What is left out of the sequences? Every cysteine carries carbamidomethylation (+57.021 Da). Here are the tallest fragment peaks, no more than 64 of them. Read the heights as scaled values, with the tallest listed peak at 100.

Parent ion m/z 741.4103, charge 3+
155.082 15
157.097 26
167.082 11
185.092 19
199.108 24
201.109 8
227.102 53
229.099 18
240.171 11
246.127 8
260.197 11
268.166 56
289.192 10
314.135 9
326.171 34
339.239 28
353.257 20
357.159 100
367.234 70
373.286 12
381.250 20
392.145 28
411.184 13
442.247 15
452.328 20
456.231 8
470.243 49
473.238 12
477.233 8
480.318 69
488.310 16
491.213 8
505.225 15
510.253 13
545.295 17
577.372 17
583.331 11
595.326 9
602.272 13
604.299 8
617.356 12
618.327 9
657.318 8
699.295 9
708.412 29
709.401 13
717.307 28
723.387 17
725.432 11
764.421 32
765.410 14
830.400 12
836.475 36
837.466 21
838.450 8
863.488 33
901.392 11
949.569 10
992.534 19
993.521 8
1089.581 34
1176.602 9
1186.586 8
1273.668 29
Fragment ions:
240.171  a3+
260.197  y2+
268.166  b3+
314.135  int(SPE)
326.171  int(PEV)
353.257  a4+
357.159  int(PMQ)
367.234  int(PGIV)
373.286  y3+
381.250  b4+
392.145  int(FED)
411.184  int(PSPE)
456.231  int(VPMQ)
470.243  int(PMQI)
473.238  int(PEVF)
480.318  b5+
488.310  y4+
491.213  int(VFED)
510.253  int(PSPEV)
545.295  y9++
577.372  b6+
595.326  int(PGIVPM)
617.356  y5+
708.412  b7+
717.307  int(PEVFED)
764.421  y6+
836.475  b8+
863.488  y7+
992.534  y8+
1089.581  y9+
1176.602  y10+
1273.668  y11+
Plausible peptides:
1. IPGIVPMQIPSPEVFEDLIK (very strong, 99%)
Mods: none | Chemical formula: C104H168N22O29S | Monoisotopic mass: 2221.2068 Da | Matched intensity: 65% | Backbone bonds with an ion: 16 of 19 | Neutral mass: 2221.209 Da | Residues whose order the peaks leave open: I1-G3, I19-K20

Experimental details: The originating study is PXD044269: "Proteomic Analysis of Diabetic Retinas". Source organism: Mus musculus. Sample conditions: strain: C57BL/6J; material: retina; extract: global proteome (no glycan enrichment). Proteins were proteolysed with trypsin. Data were collected with HCD fragmentation on LTQ Orbitrap Velos.